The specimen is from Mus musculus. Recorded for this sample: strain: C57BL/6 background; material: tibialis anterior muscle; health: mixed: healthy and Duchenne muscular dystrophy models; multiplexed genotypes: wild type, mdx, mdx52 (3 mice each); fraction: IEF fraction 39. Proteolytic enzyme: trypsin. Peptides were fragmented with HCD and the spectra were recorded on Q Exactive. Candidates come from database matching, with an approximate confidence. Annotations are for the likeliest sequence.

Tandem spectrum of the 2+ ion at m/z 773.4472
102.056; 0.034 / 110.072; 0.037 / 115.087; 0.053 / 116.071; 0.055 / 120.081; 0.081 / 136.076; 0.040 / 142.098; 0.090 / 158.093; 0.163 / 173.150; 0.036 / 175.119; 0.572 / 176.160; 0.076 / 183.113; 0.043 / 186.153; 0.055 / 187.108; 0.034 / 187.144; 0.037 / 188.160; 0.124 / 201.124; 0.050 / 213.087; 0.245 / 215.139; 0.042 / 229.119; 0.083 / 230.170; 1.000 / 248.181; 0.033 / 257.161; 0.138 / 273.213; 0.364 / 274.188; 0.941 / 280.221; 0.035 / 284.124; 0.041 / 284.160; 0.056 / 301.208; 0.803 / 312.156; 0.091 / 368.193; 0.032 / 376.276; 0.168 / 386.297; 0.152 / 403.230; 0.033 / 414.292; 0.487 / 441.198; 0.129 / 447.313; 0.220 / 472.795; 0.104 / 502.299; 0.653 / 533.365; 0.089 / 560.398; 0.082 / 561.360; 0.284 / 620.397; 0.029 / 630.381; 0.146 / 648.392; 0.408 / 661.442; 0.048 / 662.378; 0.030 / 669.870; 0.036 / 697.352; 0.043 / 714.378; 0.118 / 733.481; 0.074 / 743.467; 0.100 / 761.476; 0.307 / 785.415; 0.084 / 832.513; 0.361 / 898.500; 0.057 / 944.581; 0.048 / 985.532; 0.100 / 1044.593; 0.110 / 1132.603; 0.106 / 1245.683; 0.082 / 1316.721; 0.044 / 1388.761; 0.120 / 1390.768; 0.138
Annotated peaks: 175.119 y1 | 274.188 y2 | 403.230 y3 | 502.299 y4 | 714.378 y6 | 785.415 y7 | 898.500 y8 | 985.532 y9 | 1132.603 y10 | 1245.683 y11 | 301.208 b1 | 414.292 b2 | 561.360 b3 | 648.392 b4 | 761.476 b5 | 832.513 b6 | 1044.593 b8 | 158.093 y1-NH3 | 257.161 y2-NH3 | 697.352 y6-NH3 | 630.381 b4-H2O | 743.467 b5-H2O | 273.213 a1 | 386.297 a2 | 533.365 a3 | 620.397 a4 | 733.481 a5 | 183.113 int. SL-H2O | 201.124 int. SL | 213.087 int. PD | 229.119 int. VE | 284.124 int. APD | 312.156 int. PDV | 441.198 int. PDVE | 102.056 immonium E | 120.081 immonium F | 230.170 intact tag
Peptide call: [+229.1629]-ALFSLAPDVEVR - 99%
Share of listed intensity explained: 82%; Species: Mus musculus; Observed mass: 1544.880 Da; Stretches of unproven order: P7-D8